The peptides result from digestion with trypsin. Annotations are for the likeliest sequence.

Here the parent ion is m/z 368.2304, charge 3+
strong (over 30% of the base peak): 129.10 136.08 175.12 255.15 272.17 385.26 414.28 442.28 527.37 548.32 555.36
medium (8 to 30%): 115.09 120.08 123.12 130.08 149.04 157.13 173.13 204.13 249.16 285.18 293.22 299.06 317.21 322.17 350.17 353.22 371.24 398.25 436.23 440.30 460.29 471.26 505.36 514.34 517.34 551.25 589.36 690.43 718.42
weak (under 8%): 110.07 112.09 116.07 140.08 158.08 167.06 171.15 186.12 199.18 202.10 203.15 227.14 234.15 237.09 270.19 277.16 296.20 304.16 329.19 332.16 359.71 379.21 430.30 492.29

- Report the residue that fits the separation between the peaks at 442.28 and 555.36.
  That is a gap of 113.08, so it matches leucine or isoleucine (L/I) (residue mass 113.08).

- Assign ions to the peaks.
  175.12 [y1], 272.17 [y2], 385.26 [y3], 548.32 [y4], 270.19 [b2], 371.24 [b3], 186.12 [b3^2], 442.28 [b4], 555.36 [b5], 718.42 [b6], 359.71 [b6^2], 255.15 [y2-17], 414.28 [a4], 527.37 [a5], 690.43 [a6], 249.16 [int. LY-28], 277.16 [int. LY], 112.09 [immonium R-17], 136.08 [immonium Y]

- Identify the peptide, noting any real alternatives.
  RITALYLPR
Confidence: near certain, 99%

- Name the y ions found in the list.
  y1, y2, y3 and y4.

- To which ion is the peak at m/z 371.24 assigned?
  m/z 371.24: b3, the first 3 residues (RIT), charge 1+.

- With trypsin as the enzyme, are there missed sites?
  Missed after R1; count 1.